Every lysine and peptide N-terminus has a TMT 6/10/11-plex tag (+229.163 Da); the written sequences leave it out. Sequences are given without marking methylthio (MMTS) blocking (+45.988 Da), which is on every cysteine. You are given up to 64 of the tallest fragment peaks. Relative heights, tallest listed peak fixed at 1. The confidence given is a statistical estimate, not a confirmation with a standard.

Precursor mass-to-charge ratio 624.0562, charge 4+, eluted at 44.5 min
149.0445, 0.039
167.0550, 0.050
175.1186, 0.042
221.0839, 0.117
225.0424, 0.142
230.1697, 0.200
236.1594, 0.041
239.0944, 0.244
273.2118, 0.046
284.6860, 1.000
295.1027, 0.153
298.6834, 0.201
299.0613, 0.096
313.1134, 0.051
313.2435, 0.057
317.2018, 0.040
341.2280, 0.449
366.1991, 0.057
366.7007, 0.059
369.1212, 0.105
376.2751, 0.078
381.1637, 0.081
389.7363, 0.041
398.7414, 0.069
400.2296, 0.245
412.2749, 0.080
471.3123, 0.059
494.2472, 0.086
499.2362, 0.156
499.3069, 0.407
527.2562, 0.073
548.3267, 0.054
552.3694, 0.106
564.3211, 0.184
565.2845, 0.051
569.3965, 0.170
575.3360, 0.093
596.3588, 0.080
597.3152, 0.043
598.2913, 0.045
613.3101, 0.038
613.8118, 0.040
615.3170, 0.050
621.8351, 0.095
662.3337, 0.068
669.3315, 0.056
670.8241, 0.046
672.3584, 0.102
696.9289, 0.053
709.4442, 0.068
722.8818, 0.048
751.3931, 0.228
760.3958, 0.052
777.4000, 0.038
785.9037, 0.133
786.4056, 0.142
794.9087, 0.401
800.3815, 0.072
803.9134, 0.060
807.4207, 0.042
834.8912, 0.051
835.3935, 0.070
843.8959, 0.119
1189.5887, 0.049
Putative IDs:
1) SLS[Phospho]PLSGTTDTKAES[Phospho]PAGR	0.95
PTMs: phosphorylation on S3 and phosphorylation on S15 | Monoisotopic mass: 2492.1967 Da | Share of listed intensity explained: 37% | Bond coverage: 7 of 18 | Protein: Apoptotic chromatin condensation inducer in the nucleus (Acin1, Q9JIX8) | Location: 477-495 | Organism: Mus musculus | Measured neutral mass: 2492.196 Da | Residues the ladder does not order: L2-L5, G7-T9, T11-S15, P16-G18
Matched peaks:
149.0445, 0.039 (none)
167.0550, 0.050 (none)
175.1186, 0.042 (y1)
221.0839, 0.117 (none)
225.0424, 0.142 (none)
230.1697, 0.200 (cleaved tag)
236.1594, 0.041 (none)
239.0944, 0.244 (none)
273.2118, 0.046 (none)
284.6860, 1.000 (none)
295.1027, 0.153 (none)
298.6834, 0.201 (none)
299.0613, 0.096 (none)
313.1134, 0.051 (none)
313.2435, 0.057 (none)
317.2018, 0.040 (b1)
341.2280, 0.449 (none)
366.1991, 0.057 (none)
366.7007, 0.059 (none)
369.1212, 0.105 (none)
376.2751, 0.078 (none)
381.1637, 0.081 (none)
389.7363, 0.041 (none)
398.7414, 0.069 (none)
400.2296, 0.245 (y4)
412.2749, 0.080 (b2-H2O)
471.3123, 0.059 (none)
494.2472, 0.086 (none)
499.2362, 0.156 (none)
499.3069, 0.407 (b3-H3PO4)
527.2562, 0.073 (none)
548.3267, 0.054 (none)
552.3694, 0.106 (none)
564.3211, 0.184 (y9-H3PO4++)
565.2845, 0.051 (none)
569.3965, 0.170 (none)
575.3360, 0.093 (none)
596.3588, 0.080 (b4-H3PO4)
597.3152, 0.043 (none)
598.2913, 0.045 (y6-H3PO4)
613.3101, 0.038 (y9++)
613.8118, 0.040 (y9++ 13C)
615.3170, 0.050 (none)
621.8351, 0.095 (y10-H3PO4++)
662.3337, 0.068 (none)
669.3315, 0.056 (y7-H3PO4)
670.8241, 0.046 (y10++)
672.3584, 0.102 (y11-H3PO4++)
696.9289, 0.053 (none)
709.4442, 0.068 (b5-H3PO4)
722.8818, 0.048 (y12-H3PO4++)
751.3931, 0.228 (y13-H3PO4++)
760.3958, 0.052 (none)
777.4000, 0.038 (none)
785.9037, 0.133 (none)
786.4056, 0.142 (none)
794.9087, 0.401 (y14-H3PO4++)
800.3815, 0.072 (y13++)
803.9134, 0.060 (none)
807.4207, 0.042 (b5)
834.8912, 0.051 (y14-H2O++)
835.3935, 0.070 (y14-H2O++ 13C)
843.8959, 0.119 (y14++)
1189.5887, 0.049 (none)

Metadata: Species sampled: Mus musculus. Cleaved with trypsin. Acquired on Orbitrap Fusion Lumos.